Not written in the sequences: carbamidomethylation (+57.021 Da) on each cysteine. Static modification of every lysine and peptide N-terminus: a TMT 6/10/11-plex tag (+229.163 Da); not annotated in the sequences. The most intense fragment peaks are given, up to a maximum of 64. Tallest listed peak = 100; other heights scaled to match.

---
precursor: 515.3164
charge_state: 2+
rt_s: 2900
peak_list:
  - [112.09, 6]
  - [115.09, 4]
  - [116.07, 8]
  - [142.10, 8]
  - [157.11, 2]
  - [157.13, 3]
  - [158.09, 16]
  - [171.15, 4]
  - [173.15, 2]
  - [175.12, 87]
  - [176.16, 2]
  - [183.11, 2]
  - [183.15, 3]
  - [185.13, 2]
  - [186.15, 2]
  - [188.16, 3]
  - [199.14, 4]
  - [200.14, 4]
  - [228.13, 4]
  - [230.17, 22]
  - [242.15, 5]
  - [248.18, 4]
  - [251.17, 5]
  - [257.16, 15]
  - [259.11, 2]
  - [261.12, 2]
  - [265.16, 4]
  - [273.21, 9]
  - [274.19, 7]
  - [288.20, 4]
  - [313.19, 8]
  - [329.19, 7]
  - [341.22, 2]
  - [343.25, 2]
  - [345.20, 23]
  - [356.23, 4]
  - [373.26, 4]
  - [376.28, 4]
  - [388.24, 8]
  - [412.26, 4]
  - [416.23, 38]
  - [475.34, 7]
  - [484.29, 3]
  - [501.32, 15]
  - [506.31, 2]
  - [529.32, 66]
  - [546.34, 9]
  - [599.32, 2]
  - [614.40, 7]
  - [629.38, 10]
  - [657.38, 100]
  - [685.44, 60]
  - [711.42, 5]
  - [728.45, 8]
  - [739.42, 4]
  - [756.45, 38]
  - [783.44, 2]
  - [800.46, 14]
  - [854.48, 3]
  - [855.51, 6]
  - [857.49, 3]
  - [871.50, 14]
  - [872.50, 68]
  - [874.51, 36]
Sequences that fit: {"DAIQVVR": "99%"}
Molecular formula: C42[13C]4H81N12[15N]O13
Error: +0.1 ppm
Intensity explained: 69%
Bond coverage: 6 of 6
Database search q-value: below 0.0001
Protein match: Signal recognition particle subunit SRP68 (SRP68, Q9UHB9)
Organism: Homo sapiens
Neutral mass: 1028.618 Da
Residues the ladder does not order: none
Labelled peaks: y(1) 175.12, y(2) 274.19, y(3) 373.26, y(5) 614.40, y(6) 685.44, b(1) 345.20, b(2) 416.23, b(3) 529.32, b(4) 657.38, b(5) 756.45, b(6) 855.51, y(1)-H2O 157.11, y(1)-NH3 158.09, y(2)-NH3 257.16, y(3)-NH3 356.23, y(4)-NH3 484.29, b(5)-NH3 739.42, a(2) 388.24, a(4) 629.38, a(5) 728.45, precursor-H2O²⁺ 506.31, AI-CO internal 157.13, VV-CO internal 171.15, AI internal 185.13, VV internal 199.14, QV-CO internal 200.14, QV internal 228.13, IQ internal 242.15, AIQ internal 313.19, IQV internal 341.22, AIQV internal 412.26, imm(R-NH3) 112.09, whole tag 230.17

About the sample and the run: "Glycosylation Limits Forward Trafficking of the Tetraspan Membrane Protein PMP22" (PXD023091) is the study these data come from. The analysed material came from Homo sapiens. Recorded for this sample: strain: HEK293; material: cell lysate; treatment: anti-myc co-immunoprecipitation (PMP22 bait); extract: anti-myc immunoprecipitate; method: TMT 6-plex, MudPIT LC-MS/MS. Protease for the digest: trypsin. MS2 fragmentation method: HCD.